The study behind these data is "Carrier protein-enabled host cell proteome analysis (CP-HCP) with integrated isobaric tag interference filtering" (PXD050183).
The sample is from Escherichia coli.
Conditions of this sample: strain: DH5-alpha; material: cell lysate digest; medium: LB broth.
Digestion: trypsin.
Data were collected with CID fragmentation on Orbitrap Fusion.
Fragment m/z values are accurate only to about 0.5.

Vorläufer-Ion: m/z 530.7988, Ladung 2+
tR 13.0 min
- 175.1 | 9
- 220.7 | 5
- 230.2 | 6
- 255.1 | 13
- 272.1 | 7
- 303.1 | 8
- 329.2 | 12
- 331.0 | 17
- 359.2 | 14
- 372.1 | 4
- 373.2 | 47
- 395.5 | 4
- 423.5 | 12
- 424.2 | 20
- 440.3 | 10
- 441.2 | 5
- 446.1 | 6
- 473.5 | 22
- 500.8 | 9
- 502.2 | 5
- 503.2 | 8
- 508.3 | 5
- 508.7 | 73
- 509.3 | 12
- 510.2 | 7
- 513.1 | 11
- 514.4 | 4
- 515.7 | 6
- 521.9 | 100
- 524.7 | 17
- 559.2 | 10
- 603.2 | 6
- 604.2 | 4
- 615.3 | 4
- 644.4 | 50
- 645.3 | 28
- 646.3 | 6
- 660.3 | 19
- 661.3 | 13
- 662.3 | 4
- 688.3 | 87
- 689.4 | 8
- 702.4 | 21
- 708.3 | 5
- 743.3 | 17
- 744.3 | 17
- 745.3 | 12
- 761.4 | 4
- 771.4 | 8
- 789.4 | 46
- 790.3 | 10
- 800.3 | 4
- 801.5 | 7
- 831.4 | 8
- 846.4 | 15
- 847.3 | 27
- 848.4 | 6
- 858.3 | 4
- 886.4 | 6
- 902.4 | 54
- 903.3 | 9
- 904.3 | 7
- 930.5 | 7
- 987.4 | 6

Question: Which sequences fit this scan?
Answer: [TMT6plex]-ESLETPR - firm

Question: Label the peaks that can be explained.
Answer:
y1	175.1
y2-NH3	255.1
y2	272.1
b1	359.2
y3	373.2
b2	446.1
y4	502.2
precursor-H2O^2	521.9
b3	559.2
y5	615.3
a4	660.3
b4	688.3
b4 iso1	689.4
y6	702.4
a5	761.4
b5-H2O	771.4
b5	789.4
b5 iso1	790.3
b6	886.4

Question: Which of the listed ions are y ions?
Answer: y1, y2, y3, y4, y5 and y6.

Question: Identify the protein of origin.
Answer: 6-phosphogluconate dehydrogenase, decarboxylating (gnd, P00350), residues 62 to 68.

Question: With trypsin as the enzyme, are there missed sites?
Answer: It has none.